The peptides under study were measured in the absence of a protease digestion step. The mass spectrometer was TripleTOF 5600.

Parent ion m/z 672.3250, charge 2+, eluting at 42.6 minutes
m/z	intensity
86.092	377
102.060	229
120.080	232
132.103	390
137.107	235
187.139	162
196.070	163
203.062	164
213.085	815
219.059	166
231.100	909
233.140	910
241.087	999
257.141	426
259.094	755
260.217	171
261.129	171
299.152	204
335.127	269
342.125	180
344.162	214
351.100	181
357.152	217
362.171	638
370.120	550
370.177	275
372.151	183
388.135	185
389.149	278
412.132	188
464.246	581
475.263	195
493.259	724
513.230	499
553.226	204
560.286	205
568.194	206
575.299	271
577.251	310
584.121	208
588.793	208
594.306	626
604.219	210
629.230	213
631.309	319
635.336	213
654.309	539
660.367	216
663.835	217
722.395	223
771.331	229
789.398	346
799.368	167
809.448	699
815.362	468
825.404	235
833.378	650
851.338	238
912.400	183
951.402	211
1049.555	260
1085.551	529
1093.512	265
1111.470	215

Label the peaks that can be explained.
- imm F, 120.080
- y1, 132.103
- a2, 231.100
- b2, 259.094
- int TPY-H2O, 344.162
- int TPY, 362.171
- b3-H2O, 370.120
- b3, 388.135
- y4-H2O, 475.263
- y4, 493.259
- y5, 594.306
- b5-H2O, 604.219
- y6, 722.395
- y7, 809.448
- b7-H2O, 833.378
- y9, 1085.551

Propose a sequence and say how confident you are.
1) EEEFSKTPYTI, 99%

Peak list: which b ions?
b2 and b3.

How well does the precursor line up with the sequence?
A theoretical m/z of 672.3219 puts the error at +4.6 ppm.

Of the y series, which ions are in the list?
y1, y4, y5, y6, y7 and y9.